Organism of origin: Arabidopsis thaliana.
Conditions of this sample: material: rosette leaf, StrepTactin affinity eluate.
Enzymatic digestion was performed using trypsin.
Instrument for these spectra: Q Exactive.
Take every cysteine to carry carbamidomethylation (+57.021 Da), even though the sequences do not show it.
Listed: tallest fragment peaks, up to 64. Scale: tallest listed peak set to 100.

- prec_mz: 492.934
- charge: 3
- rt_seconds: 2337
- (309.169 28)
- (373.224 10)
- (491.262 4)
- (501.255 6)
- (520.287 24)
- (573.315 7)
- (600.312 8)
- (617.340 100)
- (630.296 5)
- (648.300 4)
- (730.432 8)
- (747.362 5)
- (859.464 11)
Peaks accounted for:
m/z 373.224: y3 +TPR
m/z 520.287: y4 +F
m/z 617.340: y5 +P
m/z 309.169: y5++
m/z 730.432: y6 +I
m/z 859.464: y7 +E
m/z 747.362: b8
m/z 501.255: b6-H2O
m/z 600.312: b7-H2O
Leading candidate: GSGFVAVEIPFTPR
Chance of being right: 90%
Alternatives: none
PTMs: none
Theoretical neutral mass: 1475.7773 Da
Cleavages seen: 5 of 13
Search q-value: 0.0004
Order taken from the database: G1-V7, T12-R14